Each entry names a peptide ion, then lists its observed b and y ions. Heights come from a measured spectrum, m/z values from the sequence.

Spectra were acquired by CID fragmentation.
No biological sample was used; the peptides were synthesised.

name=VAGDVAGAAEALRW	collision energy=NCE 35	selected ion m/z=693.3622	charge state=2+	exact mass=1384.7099
| m/z | I [%] | label |
| ---: | ---: | ---: |
| 343.161 | 8 | b4 |
| 361.198 | 20 | y2 |
| 442.230 | 9 | b5 |
| 474.282 | 9 | y3 |
| 513.267 | 14 | b6 |
| 545.319 | 14 | y4 |
| 570.288 | 4 | b7 |
| 591.317 | 100 | b13(2+) |
| 641.325 | 11 | b8 |
| 643.828 | 1 | y13(2+) |
| 674.362 | 14 | y5 |
| 712.362 | 8 | b9 |
| 745.399 | 25 | y6 |
| 816.436 | 9 | y7 |
| 841.405 | 8 | b10 |
| 873.458 | 41 | y8 |
| 912.442 | 8 | b11 |
| 944.495 | 39 | y9 |
| 1025.526 | 19 | b12 |
| 1043.563 | 7 | y10 |
| 1181.627 | 8 | b13 |
| 1215.612 | 4 | y12 |

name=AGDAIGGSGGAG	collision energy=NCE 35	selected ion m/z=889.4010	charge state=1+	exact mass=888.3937
| m/z | I [%] | label |
| ---: | ---: | ---: |
| 405.173 | 4 | y6 |
| 428.214 | 4 | b5 |
| 462.194 | 38 | y7 |
| 485.235 | 2 | b6 |
| 542.257 | 5 | b7 |
| 575.278 | 15 | y8 |
| 629.289 | 14 | b8 |
| 646.315 | 4 | y9 |
| 686.310 | 13 | b9 |
| 743.332 | 16 | b10 |
| 761.342 | 3 | y10 |
| 814.369 | 100 | b11 |

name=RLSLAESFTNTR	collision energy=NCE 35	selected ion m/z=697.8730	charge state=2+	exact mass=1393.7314
| m/z | I [%] | label |
| ---: | ---: | ---: |
| 270.192 | 3 | b2 |
| 276.167 | 6 | y2 |
| 357.224 | 6 | b3 |
| 390.210 | 3 | y3 |
| 470.309 | 10 | b4 |
| 491.257 | 10 | y4 |
| 503.272 | 6 | b9(2+) |
| 541.346 | 19 | b5 |
| 610.817 | 6 | b11(2+) |
| 638.326 | 10 | y5 |
| 670.388 | 100 | b6 |
| 725.358 | 94 | y6 |
| 757.420 | 19 | b7 |
| 854.400 | 16 | y7 |
| 904.489 | 39 | b8 |
| 925.437 | 26 | y8 |
| 1005.536 | 29 | b9 |
| 1038.521 | 13 | y9 |
| 1119.579 | 29 | b10 |
| 1125.553 | 42 | y10 |
| 1220.627 | 23 | b11 |
| 1238.638 | 52 | y11 |

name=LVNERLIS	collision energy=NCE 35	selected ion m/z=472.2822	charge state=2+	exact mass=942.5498
| m/z | I [%] | label |
| ---: | ---: | ---: |
| 213.160 | 20 | b2 |
| 219.134 | 5 | y2 |
| 306.677 | 5 | b5(2+) |
| 327.203 | 3 | b3 |
| 363.219 | 12 | b6(2+) |
| 366.206 | 3 | y6(2+) |
| 415.740 | 12 | y7(2+) |
| 419.761 | 100 | b7(2+) |
| 456.245 | 3 | b4 |
| 488.319 | 3 | y4 |
| 612.346 | 5 | b5 |
| 617.362 | 4 | y5 |
| 725.430 | 28 | b6 |
| 731.405 | 63 | y6 |
| 830.473 | 2 | y7 |
| 838.515 | 11 | b7 |

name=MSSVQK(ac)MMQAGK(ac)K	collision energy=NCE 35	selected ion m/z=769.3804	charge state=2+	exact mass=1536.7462
| m/z | I [%] | label |
| ---: | ---: | ---: |
| 306.112 | 1 | b3 |
| 317.218 | 8 | y2 |
| 374.240 | 34 | y3 |
| 405.180 | 4 | b4 |
| 445.277 | 54 | y4 |
| 503.265 | 2 | y8(2+) |
| 533.239 | 9 | b5 |
| 567.294 | 20 | y9(2+) |
| 573.336 | 41 | y5 |
| 582.764 | 2 | b10(2+) |
| 611.275 | 2 | b11(2+) |
| 616.828 | 15 | y10(2+) |
| 660.344 | 26 | y11(2+) |
| 696.328 | 4 | b12(2+) |
| 703.344 | 37 | b6 |
| 704.376 | 83 | y6 |
| 834.385 | 20 | b7 |
| 835.416 | 100 | y7 |
| 965.425 | 21 | b8 |
| 1005.522 | 77 | y8 |
| 1093.484 | 32 | b9 |
| 1133.581 | 66 | y9 |
| 1164.521 | 29 | b10 |
| 1221.542 | 9 | b11 |
| 1232.649 | 7 | y10 |
| 1319.681 | 6 | y11 |
| 1391.648 | 40 | b12 |
| 1406.713 | 2 | y12 |

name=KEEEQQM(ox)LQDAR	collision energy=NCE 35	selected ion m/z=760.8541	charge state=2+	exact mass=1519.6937
| m/z | I [%] | label |
| ---: | ---: | ---: |
| 246.156 | 71 | y2 |
| 361.183 | 18 | y3 |
| 387.187 | 6 | b3 |
| 489.242 | 18 | y4 |
| 516.230 | 12 | b4 |
| 602.326 | 24 | y5 |
| 644.289 | 12 | b5 |
| 749.361 | 24 | y6 |
| 877.420 | 24 | y7 |
| 1005.478 | 24 | y8 |
| 1032.467 | 12 | b8 |
| 1134.521 | 18 | y9 |
| 1160.525 | 12 | b9 |
| 1263.563 | 24 | y10 |
| 1275.552 | 100 | b10 |
| 1392.606 | 18 | y11 |

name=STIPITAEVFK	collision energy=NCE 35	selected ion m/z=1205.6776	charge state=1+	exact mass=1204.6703
| m/z | I [%] | label |
| ---: | ---: | ---: |
| 393.250 | 3 | y3 |
| 399.224 | 1 | b4 |
| 512.308 | 36 | b5 |
| 522.292 | 12 | y4 |
| 593.329 | 22 | y5 |
| 613.356 | 2 | b6 |
| 684.393 | 7 | b7 |
| 694.377 | 27 | y6 |
| 807.461 | 6 | y7 |
| 813.435 | 8 | b8 |
| 904.514 | 100 | y8 |
| 912.504 | 4 | b9 |
| 1017.598 | 12 | y9 |
| 1059.572 | 2 | b10 |

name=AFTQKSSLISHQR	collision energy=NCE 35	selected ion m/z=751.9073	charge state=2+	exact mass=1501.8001
| m/z | I [%] | label |
| ---: | ---: | ---: |
| 219.113 | 2 | b2 |
| 303.178 | 5 | y2 |
| 320.160 | 5 | b3 |
| 440.236 | 13 | y3 |
| 448.219 | 4 | b4 |
| 464.254 | 2 | y8(2+) |
| 527.268 | 51 | y4 |
| 528.301 | 14 | y9(2+) |
| 532.293 | 3 | b10(2+) |
| 576.314 | 9 | b5 |
| 592.331 | 9 | y10(2+) |
| 600.822 | 2 | b11(2+) |
| 640.353 | 30 | y5 |
| 642.855 | 36 | y11(2+) |
| 663.346 | 13 | b6 |
| 664.852 | 9 | b12(2+) |
| 716.389 | 15 | y12(2+) |
| 840.469 | 43 | y7 |
| 863.462 | 8 | b8 |
| 927.501 | 100 | y8 |
| 976.546 | 20 | b9 |
| 1055.596 | 27 | y9 |
| 1063.578 | 7 | b10 |
| 1183.654 | 6 | y10 |
| 1200.637 | 8 | b11 |
| 1284.702 | 3 | y11 |
| 1328.696 | 7 | b12 |

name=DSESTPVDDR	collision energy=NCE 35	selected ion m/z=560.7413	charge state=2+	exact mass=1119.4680
| m/z | I [%] | label |
| ---: | ---: | ---: |
| 175.119 | 1 | y1 |
| 203.066 | 2 | b2 |
| 290.146 | 5 | y2 |
| 301.151 | 2 | y5(2+) |
| 332.109 | 7 | b3 |
| 405.173 | 6 | y3 |
| 419.141 | 9 | b4 |
| 459.712 | 9 | y8(2+) |
| 503.228 | 8 | y9(2+) |
| 504.241 | 1 | y4 |
| 520.189 | 22 | b5 |
| 601.294 | 100 | y5 |
| 702.342 | 20 | y6 |
| 716.310 | 3 | b7 |
| 789.374 | 26 | y7 |
| 831.337 | 3 | b8 |
| 918.416 | 4 | y8 |

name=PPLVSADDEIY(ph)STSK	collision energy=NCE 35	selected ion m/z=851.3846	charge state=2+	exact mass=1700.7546
| m/z | I [%] | label |
| ---: | ---: | ---: |
| 308.197 | 16 | b3 |
| 335.193 | 8 | y3 |
| 407.265 | 43 | b4 |
| 422.225 | 22 | y4 |
| 494.297 | 17 | b5 |
| 511.708 | 2 | y8(2+) |
| 565.334 | 11 | b6 |
| 569.221 | 1 | y9(2+) |
| 604.740 | 3 | y10(2+) |
| 648.256 | 4 | y11(2+) |
| 665.254 | 42 | y5 |
| 680.361 | 63 | b7 |
| 697.790 | 8 | y12(2+) |
| 754.332 | 9 | y13(2+) |
| 778.338 | 33 | y6 |
| 795.388 | 69 | b8 |
| 802.858 | 100 | y14(2+) |
| 907.381 | 10 | y7 |
| 924.431 | 27 | b9 |
| 1022.408 | 64 | y8 |
| 1037.515 | 44 | b10 |
| 1137.435 | 43 | y9 |
| 1208.472 | 35 | y10 |
| 1280.545 | 20 | b11 |
| 1295.504 | 91 | y11 |
| 1367.577 | 5 | b12 |
| 1394.572 | 28 | y12 |
| 1468.624 | 4 | b13 |
| 1507.656 | 11 | y13 |
| 1555.656 | 3 | b14 |
| 1604.709 | 6 | y14 |

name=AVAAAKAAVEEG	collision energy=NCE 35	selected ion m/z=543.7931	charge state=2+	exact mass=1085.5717
| m/z | I [%] | label |
| ---: | ---: | ---: |
| 171.113 | 8 | b2 |
| 205.082 | 11 | y2 |
| 242.150 | 11 | b3 |
| 313.187 | 11 | b4 |
| 334.124 | 30 | y3 |
| 384.224 | 14 | b5 |
| 433.193 | 40 | y4 |
| 441.756 | 7 | b10(2+) |
| 458.740 | 14 | y10(2+) |
| 504.230 | 9 | y5 |
| 506.277 | 100 | b11(2+) |
| 508.275 | 3 | y11(2+) |
| 512.319 | 10 | b6 |
| 575.267 | 11 | y6 |
| 583.356 | 11 | b7 |
| 654.393 | 63 | b8 |
| 703.362 | 16 | y7 |
| 753.462 | 84 | b9 |
| 774.399 | 21 | y8 |
| 845.436 | 13 | y9 |
| 882.504 | 47 | b10 |
| 916.473 | 37 | y10 |

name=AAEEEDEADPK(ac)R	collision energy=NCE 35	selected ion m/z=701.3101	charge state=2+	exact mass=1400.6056
| m/z | I [%] | label |
| ---: | ---: | ---: |
| 272.124 | 2 | b3 |
| 345.224 | 2 | y2 |
| 401.167 | 4 | b4 |
| 442.277 | 100 | y3 |
| 530.209 | 9 | b5 |
| 557.304 | 55 | y4 |
| 565.752 | 1 | y9(2+) |
| 614.254 | 2 | b11(2+) |
| 628.341 | 34 | y5 |
| 630.273 | 15 | y10(2+) |
| 645.236 | 11 | b6 |
| 665.792 | 2 | y11(2+) |
| 757.384 | 17 | y6 |
| 774.279 | 19 | b7 |
| 845.316 | 33 | b8 |
| 872.411 | 27 | y7 |
| 960.343 | 69 | b9 |
| 1001.453 | 17 | y8 |
| 1130.496 | 10 | y9 |
| 1227.501 | 13 | b11 |
| 1259.539 | 1 | y10 |

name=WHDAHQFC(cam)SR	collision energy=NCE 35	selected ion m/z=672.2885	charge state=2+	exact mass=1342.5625
| m/z | I [%] | label |
| ---: | ---: | ---: |
| 262.151 | 2 | y2 |
| 324.146 | 44 | b2 |
| 417.687 | 2 | y6(2+) |
| 422.182 | 10 | y3 |
| 439.172 | 17 | b3 |
| 461.701 | 17 | b7(2+) |
| 510.210 | 15 | b4 |
| 510.719 | 7 | y8(2+) |
| 541.717 | 2 | b8(2+) |
| 569.250 | 21 | y4 |
| 579.249 | 55 | y9(2+) |
| 585.233 | 1 | b9(2+) |
| 647.268 | 17 | b5 |
| 697.309 | 25 | y5 |
| 775.327 | 11 | b6 |
| 834.368 | 32 | y6 |
| 905.405 | 43 | y7 |
| 922.395 | 6 | b7 |
| 1020.432 | 100 | y8 |
| 1082.426 | 1 | b8 |
| 1157.490 | 1 | y9 |
| 1169.458 | 2 | b9 |